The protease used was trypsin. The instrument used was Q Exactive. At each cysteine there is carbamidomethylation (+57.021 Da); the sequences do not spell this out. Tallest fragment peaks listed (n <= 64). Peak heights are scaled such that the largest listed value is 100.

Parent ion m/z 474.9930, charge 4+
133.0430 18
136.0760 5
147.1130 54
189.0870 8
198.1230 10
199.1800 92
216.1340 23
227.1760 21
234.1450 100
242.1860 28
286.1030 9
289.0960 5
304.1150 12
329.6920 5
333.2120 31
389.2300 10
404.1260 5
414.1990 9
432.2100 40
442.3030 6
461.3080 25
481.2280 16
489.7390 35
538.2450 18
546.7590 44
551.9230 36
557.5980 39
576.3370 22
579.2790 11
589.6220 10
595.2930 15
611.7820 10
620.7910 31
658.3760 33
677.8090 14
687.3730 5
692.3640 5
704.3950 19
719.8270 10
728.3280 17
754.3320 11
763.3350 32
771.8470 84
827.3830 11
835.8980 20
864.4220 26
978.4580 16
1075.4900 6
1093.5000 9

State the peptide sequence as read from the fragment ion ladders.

The precursor ion (m/z 474.9930, charge 4+) has a neutral mass of 1895.943 Da.

In the y series, reading runs from the C-terminus and begins at water plus a proton (19.018):
y1 147.1130: +128.0952 = K
y2 234.1450: +87.0320 = S
y3 333.2120: +99.0670 = V
y4 461.3080: +128.0960 = K
y5 576.3370: +115.0290 = D
y6 704.3950: +128.0580 = Q
y7 864.4220: +160.0270 = C(+57.02)
y8 978.4580: +114.0360 = N
Mass difference, last y ion to MH+: 918.49 = a gap of unknown composition

Here is the b series, read from the N-terminus and starting from a proton (1.007):
b2 227.1760: +226.1687 = perhaps L/I + L/I
b4 442.3030: +215.1270 = perhaps K + S (order unknown)
b6 658.3760: +216.0730 = perhaps D + T, or E + S (order unknown)

Between the cleavages of b 658.3760 and y 978.4580, by the precursor mass: 261.12 = perhaps F + N (order unknown)

Combined: <226.1687><215.1270><216.0730><261.12>NCQDKVSK. These steps give only the mass of each gap.

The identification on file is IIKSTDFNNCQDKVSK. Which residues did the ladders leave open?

226.1687 = II (calculated 226.168)
215.1270 = KS (calculated 215.127)
216.0730 = TD (calculated 216.075)
261.12 = FN (calculated 261.111)
Whole peptide: calculated 1895.941 Da, measured 1895.943.

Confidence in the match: 99%
Fragment matches:
147.11 → y(1)
234.15 → y(2)
333.21 → y(3)
461.31 → y(4)
576.34 → y(5)
704.40 → y(6)
864.42 → y(7)
978.46 → y(8)
489.74 → y(8)++
546.76 → y(9)++
677.81 → y(11)++
728.33 → y(12)++
771.85 → y(13)++
835.90 → y(14)++
557.60 → y(14)+++
595.29 → y(15)+++
227.18 → b(2)
442.30 → b(4)
658.38 → b(6)
329.69 → b(6)++
216.13 → y(2)-H2O
687.37 → y(6)-NH3
481.23 → y(8)-NH3++
1075.49 → y(9)-NH3
538.25 → y(9)-NH3++
611.78 → y(10)-NH3++
763.34 → y(13)-NH3++
827.38 → y(14)-NH3++
199.18 → a(2)
189.09 → int. ST
242.19 → int. IK
286.10 → int. STD-H2O
289.10 → int. CQ
304.12 → int. STD
404.13 → int. CQD
432.21 → int. KSTD
133.04 → C(cam) immonium